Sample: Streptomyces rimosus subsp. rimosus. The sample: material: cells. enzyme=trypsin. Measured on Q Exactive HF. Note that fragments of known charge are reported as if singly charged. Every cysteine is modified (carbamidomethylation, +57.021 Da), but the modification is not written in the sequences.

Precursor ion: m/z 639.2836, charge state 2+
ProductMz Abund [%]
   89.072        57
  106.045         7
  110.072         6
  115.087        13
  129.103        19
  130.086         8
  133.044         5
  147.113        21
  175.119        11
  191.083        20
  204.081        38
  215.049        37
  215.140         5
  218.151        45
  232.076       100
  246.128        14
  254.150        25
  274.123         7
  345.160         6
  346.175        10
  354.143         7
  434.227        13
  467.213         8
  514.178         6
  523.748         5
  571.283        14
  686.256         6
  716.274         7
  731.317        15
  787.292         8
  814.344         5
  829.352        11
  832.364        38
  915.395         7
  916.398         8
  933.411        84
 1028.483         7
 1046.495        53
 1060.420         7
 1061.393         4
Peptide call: ACLTTCHTDAK (confident)
Modifications: only the fixed ones
Chemical formula: C50H84N16O19S2
Matched intensity: 70%
Bond coverage: 8 of 10
Observed mass: 1276.553 Da
Peak annotations:
- 232.076: b2
- 933.411: y8
- 1046.495: y9
- 218.151: y2
- 832.364: y7
- 204.081: a2
- 147.113: y1
- 129.103: y1-H2O
- 731.317: y6
- 571.283: y5
- 246.128: int CL-CO
- 434.227: y4
- 467.213: y8^2
- 130.086: y1-NH3
- 916.398: y8-H2O M+1
- 1060.420: b9
- 1028.483: y9-H2O
- 915.395: y8-H2O
- 274.123: int CL
- 354.143: int HTD
- 110.072: Imm-H
- 345.160: b3
- 523.748: y9^2
- 215.140: int LT
- 133.044: Imm-C(cam)